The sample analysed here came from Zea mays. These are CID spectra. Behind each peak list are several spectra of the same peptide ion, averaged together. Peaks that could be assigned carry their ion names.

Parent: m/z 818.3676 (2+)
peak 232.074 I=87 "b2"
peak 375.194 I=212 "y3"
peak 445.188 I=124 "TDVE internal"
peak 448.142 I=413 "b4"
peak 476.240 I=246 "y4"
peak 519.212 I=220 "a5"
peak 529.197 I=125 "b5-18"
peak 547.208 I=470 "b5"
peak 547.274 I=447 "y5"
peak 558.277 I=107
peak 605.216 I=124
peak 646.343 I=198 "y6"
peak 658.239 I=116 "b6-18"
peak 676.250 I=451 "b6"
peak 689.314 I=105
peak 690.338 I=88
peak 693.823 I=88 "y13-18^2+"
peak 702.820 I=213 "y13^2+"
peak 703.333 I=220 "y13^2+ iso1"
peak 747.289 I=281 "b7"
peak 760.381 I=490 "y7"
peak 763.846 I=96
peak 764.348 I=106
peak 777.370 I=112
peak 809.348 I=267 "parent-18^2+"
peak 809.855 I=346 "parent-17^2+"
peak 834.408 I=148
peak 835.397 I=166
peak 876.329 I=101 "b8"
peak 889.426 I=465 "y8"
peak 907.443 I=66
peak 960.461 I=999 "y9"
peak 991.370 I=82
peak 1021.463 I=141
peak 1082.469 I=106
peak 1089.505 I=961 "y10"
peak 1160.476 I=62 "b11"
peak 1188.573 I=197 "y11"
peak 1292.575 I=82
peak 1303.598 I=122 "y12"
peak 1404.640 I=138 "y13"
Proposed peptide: AC(+57.02)TDVEAENVATAER
Estimated confidence: 0.99
Formula: C64H106N20O28S | Intensity explained: 84% | Cleavages seen: 11 of 14 | Stretches of unproven order: A1-C2, A13-R15